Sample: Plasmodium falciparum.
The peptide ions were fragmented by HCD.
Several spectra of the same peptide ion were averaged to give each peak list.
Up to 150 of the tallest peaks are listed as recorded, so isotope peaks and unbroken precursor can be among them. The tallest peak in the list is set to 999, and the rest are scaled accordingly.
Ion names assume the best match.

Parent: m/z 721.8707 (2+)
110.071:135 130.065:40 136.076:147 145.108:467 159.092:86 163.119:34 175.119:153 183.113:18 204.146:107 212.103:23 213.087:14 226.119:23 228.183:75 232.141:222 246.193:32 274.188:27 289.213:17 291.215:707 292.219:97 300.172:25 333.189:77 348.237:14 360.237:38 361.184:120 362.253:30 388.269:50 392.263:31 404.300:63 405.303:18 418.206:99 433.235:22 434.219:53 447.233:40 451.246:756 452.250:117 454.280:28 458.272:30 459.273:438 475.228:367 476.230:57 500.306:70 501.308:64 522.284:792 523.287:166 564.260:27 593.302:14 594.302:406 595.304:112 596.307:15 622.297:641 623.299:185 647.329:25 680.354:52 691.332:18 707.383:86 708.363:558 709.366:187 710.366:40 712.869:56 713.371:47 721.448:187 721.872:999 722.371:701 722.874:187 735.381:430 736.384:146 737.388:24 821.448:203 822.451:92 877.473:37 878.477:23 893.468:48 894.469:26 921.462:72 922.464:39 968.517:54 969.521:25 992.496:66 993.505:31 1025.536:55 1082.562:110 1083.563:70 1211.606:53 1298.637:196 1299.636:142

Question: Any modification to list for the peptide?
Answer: Yes. Modification entry: an iTRAQ 4-plex tag on the N-terminus, carbamidomethylation on C9 and an iTRAQ 4-plex tag on K10.

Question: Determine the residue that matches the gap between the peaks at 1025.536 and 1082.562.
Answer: The distance between the peaks is 57.026, which fits the residue mass of glycine (G), 57.021.

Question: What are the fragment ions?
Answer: 291.215 (y1 +K(itraq4)), 451.246 (y2 +C(cam)), 522.284 (y3 +A), 708.363 (y4 +W), 821.448 (y5 +I), 968.517 (y6 +F), 1025.536 (y7 +G), 1082.562 (y8 +G), 1211.606 (y9 +E), 232.141 (b1 +(itraq4)-S), 361.184 (b2 +E), 418.206 (b3 +G), 475.228 (b4 +G), 622.297 (b5 +F), 735.381 (b6 +I), 921.462 (b7 +W), 992.496 (b8 +A), 274.188 (y1-NH3), 433.235 (y2-H2O), 434.219 (y2-NH3), 691.332 (y4-NH3), 204.146 (a1), 333.189 (a2), 447.233 (a4), 594.302 (a5), 707.383 (a6), 893.468 (a7), 712.869 (parent-H2O^2+), 721.872 (parent^2+), 300.172 (internal IW), 159.092 (imm. W), 145.108 (whole tag), 292.219 (y1 13C), 452.250 (y2 13C), 476.230 (b4 13C), 523.287 (y3 13C), 595.304 (a5 13C), 596.307 (a5 13C2), 623.299 (b5 13C), 709.366 (y4 13C), 710.366 (y4 13C2), 713.371 (parent-H2O^2+ 13C), 722.371 (parent^2+ 13C), 722.874 (parent^2+ 13C2), 736.384 (b6 13C), 737.388 (b6 13C2), 822.451 (y5 13C), 894.469 (a7 13C), 922.464 (b7 13C), 969.521 (y6 13C), 993.505 (b8 13C), 1083.563 (y8 13C)

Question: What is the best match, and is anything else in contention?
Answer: (itraq4)-SEGGFIWAC(cam)K(itraq4)
Confidence in the match: 0.99
Other contenders: nothing close

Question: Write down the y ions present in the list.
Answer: y1, y2, y3, y4, y5, y6, y7, y8 and y9.

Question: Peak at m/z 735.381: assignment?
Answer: The peak at m/z 735.381 is assigned to b6, which represents the first 6 residues (SEGGFI), charge 1+.

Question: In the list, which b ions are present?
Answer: b1, b2, b3, b4, b5, b6, b7 and b8.